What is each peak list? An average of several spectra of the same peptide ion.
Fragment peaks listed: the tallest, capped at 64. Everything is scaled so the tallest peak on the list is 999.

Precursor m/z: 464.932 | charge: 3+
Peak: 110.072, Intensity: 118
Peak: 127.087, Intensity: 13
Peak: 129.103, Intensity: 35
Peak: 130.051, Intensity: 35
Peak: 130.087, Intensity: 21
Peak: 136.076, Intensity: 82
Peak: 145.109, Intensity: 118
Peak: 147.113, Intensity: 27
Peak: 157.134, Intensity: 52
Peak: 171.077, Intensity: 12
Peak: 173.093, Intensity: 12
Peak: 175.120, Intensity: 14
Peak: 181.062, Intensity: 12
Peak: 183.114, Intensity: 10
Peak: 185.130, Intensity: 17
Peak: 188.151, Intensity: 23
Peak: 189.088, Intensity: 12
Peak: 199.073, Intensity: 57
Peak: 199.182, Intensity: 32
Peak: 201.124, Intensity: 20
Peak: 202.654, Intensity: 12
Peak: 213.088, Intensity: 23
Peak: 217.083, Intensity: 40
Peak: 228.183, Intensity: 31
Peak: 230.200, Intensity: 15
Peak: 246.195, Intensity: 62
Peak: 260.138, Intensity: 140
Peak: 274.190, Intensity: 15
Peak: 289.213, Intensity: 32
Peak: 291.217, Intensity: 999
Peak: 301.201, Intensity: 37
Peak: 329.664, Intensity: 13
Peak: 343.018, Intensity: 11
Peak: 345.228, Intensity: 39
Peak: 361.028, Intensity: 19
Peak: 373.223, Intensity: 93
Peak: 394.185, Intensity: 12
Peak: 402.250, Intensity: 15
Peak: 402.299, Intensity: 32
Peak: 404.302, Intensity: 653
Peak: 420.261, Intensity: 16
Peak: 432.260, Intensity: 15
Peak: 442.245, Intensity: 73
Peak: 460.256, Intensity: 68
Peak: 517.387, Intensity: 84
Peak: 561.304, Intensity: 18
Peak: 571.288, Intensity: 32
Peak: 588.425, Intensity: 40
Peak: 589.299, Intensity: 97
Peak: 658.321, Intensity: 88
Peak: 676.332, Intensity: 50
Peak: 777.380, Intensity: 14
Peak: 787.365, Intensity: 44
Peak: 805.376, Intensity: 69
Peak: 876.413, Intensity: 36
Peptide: (itraq4)-DLSESEALLK(itraq4)
Conf.: confident
Lower-ranked matches: none close
Molecular formula: C55[13C]6H105N13[15N]2O21
Explained intensity: 80%
Ions assigned:
y1	291.217
y2	404.302
y2++	202.654
y3	517.387
y4	588.425
b1	260.138
b2	373.223
b3	460.256
b4	589.299
b5	676.332
b6	805.376
b7	876.413
y1-NH3	274.190
b3-H2O	442.245
b4-H2O	571.288
b5-H2O	658.321
b6-H2O	787.365
a2	345.228
a3	432.260
a4	561.304
a6	777.380
internal-AL-CO	157.134
internal-LS-H2O	183.114
internal-AL	185.130
internal-SE-CO	189.088
internal-SE-H2O	199.073
internal-LS	201.124
internal-SE	217.083
whole tag	145.109

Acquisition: The specimen is from Plasmodium falciparum. The peptide ions were fragmented by HCD.